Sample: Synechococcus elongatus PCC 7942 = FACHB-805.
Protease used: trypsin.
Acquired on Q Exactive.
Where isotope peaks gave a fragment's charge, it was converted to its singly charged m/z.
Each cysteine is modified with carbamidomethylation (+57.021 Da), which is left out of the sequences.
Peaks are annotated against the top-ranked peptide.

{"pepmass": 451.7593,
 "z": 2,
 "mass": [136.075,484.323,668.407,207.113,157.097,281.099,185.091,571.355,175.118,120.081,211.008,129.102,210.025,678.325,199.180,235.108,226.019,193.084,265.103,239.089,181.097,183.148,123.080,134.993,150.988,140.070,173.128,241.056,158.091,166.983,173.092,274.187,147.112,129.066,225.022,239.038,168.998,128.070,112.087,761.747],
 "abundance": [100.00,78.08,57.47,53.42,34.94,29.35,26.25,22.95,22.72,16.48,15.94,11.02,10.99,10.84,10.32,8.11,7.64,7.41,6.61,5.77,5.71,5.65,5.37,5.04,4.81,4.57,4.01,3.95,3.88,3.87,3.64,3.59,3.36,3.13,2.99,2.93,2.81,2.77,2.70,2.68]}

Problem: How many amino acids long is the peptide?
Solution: It contains 8 residues.

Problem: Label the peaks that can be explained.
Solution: y1 175.118, y2 274.187, y4 484.323, y5 571.355, y6 668.407, b2 235.108, y1-NH3 158.091, a2 207.113, int PS-CO 157.097, int PS 185.091, imm R-NH3 112.087, imm Y 136.075

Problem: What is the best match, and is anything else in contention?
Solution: YAPSPLVR
P(correct): 0.98

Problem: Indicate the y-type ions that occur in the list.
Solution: y1, y2, y4, y5 and y6.

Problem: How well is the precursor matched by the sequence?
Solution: Error in ppm: +2.1 (calculated m/z 451.7584).